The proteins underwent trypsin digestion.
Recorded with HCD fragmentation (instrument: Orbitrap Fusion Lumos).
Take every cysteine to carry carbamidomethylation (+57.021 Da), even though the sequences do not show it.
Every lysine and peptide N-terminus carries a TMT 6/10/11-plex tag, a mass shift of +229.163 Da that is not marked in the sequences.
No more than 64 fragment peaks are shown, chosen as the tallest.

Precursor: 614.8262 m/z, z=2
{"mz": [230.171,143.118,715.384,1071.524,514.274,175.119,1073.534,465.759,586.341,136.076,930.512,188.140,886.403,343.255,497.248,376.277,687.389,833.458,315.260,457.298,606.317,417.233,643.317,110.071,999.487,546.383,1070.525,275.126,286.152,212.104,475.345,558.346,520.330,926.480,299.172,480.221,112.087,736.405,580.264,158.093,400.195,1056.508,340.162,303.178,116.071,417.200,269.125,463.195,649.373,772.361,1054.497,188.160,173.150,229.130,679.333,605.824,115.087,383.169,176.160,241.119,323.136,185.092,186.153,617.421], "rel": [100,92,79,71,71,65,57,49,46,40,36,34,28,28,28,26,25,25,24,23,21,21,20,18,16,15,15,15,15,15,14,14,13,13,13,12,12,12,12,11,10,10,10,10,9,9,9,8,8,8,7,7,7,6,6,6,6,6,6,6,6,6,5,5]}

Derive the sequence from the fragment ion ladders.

Precursor m/z 614.8262, charge 2+, neutral mass 1227.638 Da.

The y ladder begins at 19.018 (water plus a proton) and is read from the C-terminus:
y1 175.119: +156.101 = R
y2 303.178: +128.059 = Q
y4 514.274: +211.096 = possibly N + P (order not shown)
y5 643.317: +129.043 = E
y6 772.361: +129.044 = E
y7 886.403: +114.042 = N
The gap from the last y ion to the whole peptide (MH+) is 342.24, which corresponds to L/I with the terminal +229.16

b fragments, read from the N-terminus, starting with one proton (1.007):
b1 343.255: +342.248 = L/I with the terminal +229.16
b2 457.298: +114.043 = N
b3 586.341: +129.043 = E
b4 715.384: +129.043 = E
b6 926.480: +211.096 = possibly N + P (order not shown)
What is left from the last b ion to MH+ less water: 284.15 = possibly Q + R (order not shown)

What the steps support is LNEE[gap 211.096]QR; they leave the rest open. L is written for L/I.

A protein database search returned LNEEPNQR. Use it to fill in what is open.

PN accounts for the 211.096 gap (calc. 211.096).
Total: 1227.641 Da calculated, 1227.638 Da from the precursor.

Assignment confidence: 99%
Identified fragments: 230.171 [whole tag], 715.384 [b4], 514.274 [y4], 175.119 [y1], 586.341 [b3], 886.403 [y7], 343.255 [b1], 497.248 [y4-NH3], 687.389 [a4], 315.260 [a1], 457.298 [b2], 606.317 [precursor-NH3 2+], 643.317 [y5], 286.152 [y2-NH3], 558.346 [a3], 926.480 [b6], 112.087 [immonium R-NH3], 158.093 [y1-NH3], 400.195 [y3-NH3], 340.162 [PNQ internal], 303.178 [y2], 772.361 [y6], 605.824 [precursor-H2O 2+]